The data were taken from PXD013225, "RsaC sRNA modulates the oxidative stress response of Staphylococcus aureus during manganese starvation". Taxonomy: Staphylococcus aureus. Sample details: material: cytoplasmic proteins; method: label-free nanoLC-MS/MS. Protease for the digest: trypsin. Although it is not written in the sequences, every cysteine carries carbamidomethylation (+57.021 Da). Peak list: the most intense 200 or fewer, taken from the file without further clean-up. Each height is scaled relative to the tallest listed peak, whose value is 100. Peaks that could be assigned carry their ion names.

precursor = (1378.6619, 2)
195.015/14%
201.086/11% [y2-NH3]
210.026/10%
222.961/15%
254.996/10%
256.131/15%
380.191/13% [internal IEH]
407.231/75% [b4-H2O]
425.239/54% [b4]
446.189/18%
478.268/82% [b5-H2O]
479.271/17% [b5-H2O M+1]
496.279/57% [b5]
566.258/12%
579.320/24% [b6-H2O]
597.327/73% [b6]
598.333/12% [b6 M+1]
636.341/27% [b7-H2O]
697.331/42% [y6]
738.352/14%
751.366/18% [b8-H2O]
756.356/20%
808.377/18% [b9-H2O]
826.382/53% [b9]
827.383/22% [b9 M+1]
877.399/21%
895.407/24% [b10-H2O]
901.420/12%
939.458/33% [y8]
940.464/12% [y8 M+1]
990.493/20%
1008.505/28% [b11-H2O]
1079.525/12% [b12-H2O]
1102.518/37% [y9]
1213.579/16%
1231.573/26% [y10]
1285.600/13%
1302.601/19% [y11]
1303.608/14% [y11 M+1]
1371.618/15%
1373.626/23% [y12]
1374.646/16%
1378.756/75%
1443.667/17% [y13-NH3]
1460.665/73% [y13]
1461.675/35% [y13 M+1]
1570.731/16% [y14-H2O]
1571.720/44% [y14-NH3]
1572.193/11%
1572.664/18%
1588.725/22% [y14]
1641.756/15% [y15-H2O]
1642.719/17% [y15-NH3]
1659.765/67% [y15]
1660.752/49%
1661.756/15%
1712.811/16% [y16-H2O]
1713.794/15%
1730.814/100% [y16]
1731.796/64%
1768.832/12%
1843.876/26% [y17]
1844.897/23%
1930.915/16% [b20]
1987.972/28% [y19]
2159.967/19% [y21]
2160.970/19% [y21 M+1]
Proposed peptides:
  (pyro)-QIVTATGDGSIAAQSAAEYIEHLNDQA, probability 0.90
Formula: C117H182N32O45 | Theoretical neutral mass: 2755.2937 Da | Precursor mass error: +5.6 ppm | Explained intensity: 72% | Bonds covered: 17 of 26 | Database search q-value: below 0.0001 | Protein's organism: Staphylococcus aureus